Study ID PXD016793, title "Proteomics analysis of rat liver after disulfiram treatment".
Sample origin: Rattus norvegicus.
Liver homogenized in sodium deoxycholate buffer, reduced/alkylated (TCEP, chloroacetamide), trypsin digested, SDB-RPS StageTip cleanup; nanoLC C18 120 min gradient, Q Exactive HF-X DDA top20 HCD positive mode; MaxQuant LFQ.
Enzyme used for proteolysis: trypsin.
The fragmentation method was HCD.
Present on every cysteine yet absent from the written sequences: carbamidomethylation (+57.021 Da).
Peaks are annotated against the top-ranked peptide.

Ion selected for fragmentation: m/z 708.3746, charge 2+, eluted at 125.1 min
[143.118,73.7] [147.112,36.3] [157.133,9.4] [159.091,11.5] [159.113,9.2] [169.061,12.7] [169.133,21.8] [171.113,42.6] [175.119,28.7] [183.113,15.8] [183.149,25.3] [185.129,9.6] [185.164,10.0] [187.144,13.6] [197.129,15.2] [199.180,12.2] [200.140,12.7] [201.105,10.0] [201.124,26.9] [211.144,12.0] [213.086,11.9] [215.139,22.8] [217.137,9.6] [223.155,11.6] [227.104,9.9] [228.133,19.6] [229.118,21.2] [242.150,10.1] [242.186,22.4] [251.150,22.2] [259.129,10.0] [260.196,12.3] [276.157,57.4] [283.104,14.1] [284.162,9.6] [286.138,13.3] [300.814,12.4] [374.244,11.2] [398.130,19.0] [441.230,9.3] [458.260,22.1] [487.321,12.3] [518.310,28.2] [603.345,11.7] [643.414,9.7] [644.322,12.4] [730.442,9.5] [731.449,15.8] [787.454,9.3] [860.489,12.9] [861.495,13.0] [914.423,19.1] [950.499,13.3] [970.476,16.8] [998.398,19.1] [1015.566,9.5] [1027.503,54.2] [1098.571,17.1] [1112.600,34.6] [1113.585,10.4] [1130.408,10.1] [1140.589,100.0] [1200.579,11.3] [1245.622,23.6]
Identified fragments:
y2+ +KE 276.157
y6+ 787.454
y8+ +DL 1015.566
y10+ +DD 1245.622
b2+ +GL 171.113
b3+ +D 286.138
b8+ 914.423
b9+ +L 1027.503
b10+ +L 1140.589
y2-NH3+ 259.129
y9-H2O+ 1112.600
y9-NH3+ 1113.585
a2+ 143.118
Sequences that fit:
1. GLDDDLRELLKE | 0.99
Modified residues: none
Chemical formula: C60H102N16O23
Theoretical neutral mass: 1414.7304 Da
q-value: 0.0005
Protein match: Serine/threonine-protein phosphatase CPPED1 (Cpped1, Q66H71)
Protein positions: 301-312
Neutral mass: 1414.735 Da
Residues the ladder does not order: G1-L2, D5-L6, R7-E8, K11-E12